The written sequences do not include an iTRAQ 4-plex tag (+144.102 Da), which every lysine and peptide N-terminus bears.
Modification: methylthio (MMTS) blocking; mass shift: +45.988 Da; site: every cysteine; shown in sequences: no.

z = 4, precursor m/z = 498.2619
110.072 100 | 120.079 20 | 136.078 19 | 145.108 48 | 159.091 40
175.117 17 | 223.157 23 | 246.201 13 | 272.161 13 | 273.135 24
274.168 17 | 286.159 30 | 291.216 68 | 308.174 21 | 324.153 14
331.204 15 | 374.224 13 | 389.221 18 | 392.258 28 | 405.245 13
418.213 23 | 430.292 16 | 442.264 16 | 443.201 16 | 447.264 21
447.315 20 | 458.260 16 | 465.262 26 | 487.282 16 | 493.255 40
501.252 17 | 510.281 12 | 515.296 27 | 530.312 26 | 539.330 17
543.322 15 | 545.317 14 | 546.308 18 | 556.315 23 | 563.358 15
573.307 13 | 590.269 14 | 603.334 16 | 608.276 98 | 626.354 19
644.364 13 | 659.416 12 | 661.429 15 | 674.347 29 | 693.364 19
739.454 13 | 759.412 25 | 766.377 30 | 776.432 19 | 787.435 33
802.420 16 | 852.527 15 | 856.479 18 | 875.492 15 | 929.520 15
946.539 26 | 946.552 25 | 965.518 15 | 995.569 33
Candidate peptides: {"YGQDWHIAVDVDRK": "99%"}
Modified residues: only the fixed ones
Chemical formula: C84[13C]6H136N24[15N]2O25
Calculated monoisotopic mass: 1989.0312 Da
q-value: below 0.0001
From protein: Transcription termination/antitermination protein NusA (nusA, A0A2W1K6K7)
Position in protein: 39-52
Neutral mass: 1989.018 Da
Stretches of unproven order: G2-Q3, W5-H6, V11-D12
Fragment assignments: y1 = 291.216, y2 = 447.315, y4++ = 331.204, y5 = 776.432, y6 = 875.492, y7 = 946.539, y8++ = 530.312, b1 = 308.174, b3 = 493.255, b4 = 608.276, y2-NH3 = 430.292, y3-NH3 = 545.317, y5-NH3 = 759.412, y7-NH3 = 929.520, b4-H2O = 590.269, a3 = 465.262, immonium H = 110.072, immonium Y = 136.078, immonium W = 159.091, whole tag = 145.108

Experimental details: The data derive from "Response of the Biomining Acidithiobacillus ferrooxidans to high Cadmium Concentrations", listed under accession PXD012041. The sample originates from Acidithiobacillus ferrooxidans ATCC 53993. Recorded for this sample: strain: ATCC 53993; material: cells; itraq mix: control (114), adapted to 100 mM CdSO4 (115), 60 min shock in 75 mM CdSO4 (116). The digesting enzyme was trypsin. Data acquired on TripleTOF 5600.